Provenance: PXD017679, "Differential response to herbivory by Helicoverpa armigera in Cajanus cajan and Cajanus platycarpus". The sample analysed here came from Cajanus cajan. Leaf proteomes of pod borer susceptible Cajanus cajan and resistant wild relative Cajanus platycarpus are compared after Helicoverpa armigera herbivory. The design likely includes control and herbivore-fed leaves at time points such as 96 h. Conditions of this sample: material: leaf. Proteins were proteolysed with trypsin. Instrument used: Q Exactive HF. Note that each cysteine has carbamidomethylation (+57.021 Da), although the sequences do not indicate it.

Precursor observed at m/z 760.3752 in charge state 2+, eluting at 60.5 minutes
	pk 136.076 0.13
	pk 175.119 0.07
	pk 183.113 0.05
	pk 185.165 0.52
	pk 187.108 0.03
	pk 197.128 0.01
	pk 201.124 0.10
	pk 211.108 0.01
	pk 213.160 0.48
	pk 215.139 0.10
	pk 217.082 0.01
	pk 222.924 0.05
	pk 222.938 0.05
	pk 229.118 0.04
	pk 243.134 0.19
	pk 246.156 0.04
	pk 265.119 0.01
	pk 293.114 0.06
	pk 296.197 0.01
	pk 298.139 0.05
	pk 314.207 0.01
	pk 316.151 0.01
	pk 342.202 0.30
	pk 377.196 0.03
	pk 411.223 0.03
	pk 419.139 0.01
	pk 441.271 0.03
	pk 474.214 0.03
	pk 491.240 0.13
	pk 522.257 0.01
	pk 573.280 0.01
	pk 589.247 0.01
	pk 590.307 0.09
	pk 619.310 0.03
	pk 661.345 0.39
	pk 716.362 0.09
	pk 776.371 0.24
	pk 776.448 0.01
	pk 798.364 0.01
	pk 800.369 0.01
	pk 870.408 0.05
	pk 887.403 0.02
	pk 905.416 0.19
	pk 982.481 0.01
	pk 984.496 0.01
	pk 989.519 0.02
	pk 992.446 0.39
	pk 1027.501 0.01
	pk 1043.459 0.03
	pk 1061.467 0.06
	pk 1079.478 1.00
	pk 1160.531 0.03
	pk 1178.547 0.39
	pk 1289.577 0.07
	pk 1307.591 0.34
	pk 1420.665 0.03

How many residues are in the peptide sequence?
Number of residues: 14.

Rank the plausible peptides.
1. VLEVSSEDAVNMAR 99%

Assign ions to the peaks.
y1 175.119 | y2 246.156 | y3 377.196 | y4 491.240 | y5 590.307 | y6 661.345 | y7 776.371 | y8 905.416 | y9 992.446 | y10 1079.478 | y11 1178.547 | y12 1307.591 | y13 1420.665 | b2 213.160 | b3 342.202 | b4 441.271 | y4-NH3 474.214 | y5-NH3 573.280 | y8-H2O 887.403 | y10-H2O 1061.467 | y11-H2O 1160.531 | y12-H2O 1289.577 | a2 185.165 | a3 314.207 | int(VS) 187.108 | int(EV-CO) 201.124 | int(EV-H2O) 211.108 | int(LE-CO) 215.139 | int(SE) 217.082 | int(EV) 229.118 | int(LE) 243.134 | int(EVS-H2O) 298.139 | int(EVS) 316.151 | int(SSED) 419.139

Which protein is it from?
Cysteine synthase (KK1_018812, A0A151TB03), residues 270 to 283.

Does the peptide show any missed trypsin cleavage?
No site was missed.

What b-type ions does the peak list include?
b2, b3 and b4.